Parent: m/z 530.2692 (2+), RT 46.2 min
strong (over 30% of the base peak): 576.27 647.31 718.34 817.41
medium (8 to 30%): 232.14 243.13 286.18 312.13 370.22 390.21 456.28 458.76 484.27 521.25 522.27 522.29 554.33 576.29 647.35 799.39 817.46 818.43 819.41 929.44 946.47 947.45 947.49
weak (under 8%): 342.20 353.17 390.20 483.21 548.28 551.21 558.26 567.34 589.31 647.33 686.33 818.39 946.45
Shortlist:
1. IEVAAGESAGR	0.99
Chemical formula: C43H74N14O17
Theoretical neutral mass: 1058.5356 Da
Precursor error: -11.1 ppm
Explained intensity: 63%
Bonds covered: 7 of 10
Species: Homo sapiens
Neutral mass: 1058.524 Da
Specificity: one end was not made by the enzyme
Stretches of unproven order: G6-E7, S8-A9, G10-R11
Matched peaks: y2 at 232.14; y4 at 390.21; y6 at 576.27; y7 at 647.31; y8 at 718.34; y9 at 817.41; y10 at 946.45; b2 at 243.13; b3 at 342.20; b5 at 484.27; y6-H2O at 558.26; y9-H2O at 799.39; y10-NH3 at 929.44; a5 at 456.28

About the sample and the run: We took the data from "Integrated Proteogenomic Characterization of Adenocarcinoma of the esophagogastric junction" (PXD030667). Sample origin: Homo sapiens. The peptides result from digestion with trypsin. Acquisition instrument: autoflex.